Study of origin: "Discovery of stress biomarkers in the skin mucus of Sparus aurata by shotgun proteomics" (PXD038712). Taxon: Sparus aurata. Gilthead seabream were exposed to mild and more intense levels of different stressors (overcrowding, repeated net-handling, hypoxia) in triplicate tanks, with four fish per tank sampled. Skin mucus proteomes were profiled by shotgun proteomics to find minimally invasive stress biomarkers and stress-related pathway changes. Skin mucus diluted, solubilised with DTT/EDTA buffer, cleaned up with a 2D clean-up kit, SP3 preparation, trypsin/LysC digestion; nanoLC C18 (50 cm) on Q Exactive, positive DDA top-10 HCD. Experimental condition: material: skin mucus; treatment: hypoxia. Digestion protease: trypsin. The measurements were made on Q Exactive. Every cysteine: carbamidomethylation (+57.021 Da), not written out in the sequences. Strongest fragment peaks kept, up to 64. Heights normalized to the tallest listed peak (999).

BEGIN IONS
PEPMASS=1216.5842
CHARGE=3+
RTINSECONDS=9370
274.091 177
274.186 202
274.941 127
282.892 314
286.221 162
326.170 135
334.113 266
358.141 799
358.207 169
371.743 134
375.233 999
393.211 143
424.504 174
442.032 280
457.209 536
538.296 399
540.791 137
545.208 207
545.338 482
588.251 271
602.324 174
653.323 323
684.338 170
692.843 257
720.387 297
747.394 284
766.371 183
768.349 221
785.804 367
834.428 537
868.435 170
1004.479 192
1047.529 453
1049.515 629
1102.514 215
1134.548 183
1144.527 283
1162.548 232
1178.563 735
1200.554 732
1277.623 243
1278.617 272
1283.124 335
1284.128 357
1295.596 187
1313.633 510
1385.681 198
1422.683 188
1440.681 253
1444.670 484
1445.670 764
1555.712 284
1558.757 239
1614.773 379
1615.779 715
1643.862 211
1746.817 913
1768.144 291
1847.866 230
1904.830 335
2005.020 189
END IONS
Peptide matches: {"FATTPTMSTYLVAFVIGEYDYVESQSSDGITVR": 0.90}
Chemical formula: C164H247N37O55S
Calculated monoisotopic mass: 3646.7389 Da
Cleavages seen: 12 of 32
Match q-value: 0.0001
Protein: Aminopeptidase (NPEPPS, A0A671TTU8)
Residues: 257-289
Species: Sparus aurata
Neutral mass: 3646.731 Da
Order not fixed by the main ion series: F1-V12, A13-I16, G17-Y19, S24-Q25, S27-D28, G29-I30, V32-R33
Annotated peaks: 274.186 y2 | 358.207 y3-NH3 | 375.233 y3 | 545.338 y5 | 747.394 y7 | 834.428 y8 | 1049.515 y10 | 1178.563 y11 | 1277.623 y12 | 1278.617 y12 13C | 1313.633 b12 | 1422.683 y13-H2O | 1440.681 y13 | 1555.712 y14 | 1904.830 y17
Probable second peptide in the scan: AGVPMEVMGLMLGEFVDDYTVR, charge 2, m/z 1215.08; its peaks: 538.296 y4 | 653.323 y5 | 684.338 b7 | 768.349 y6 | 1444.670 y12 | 1614.773 y14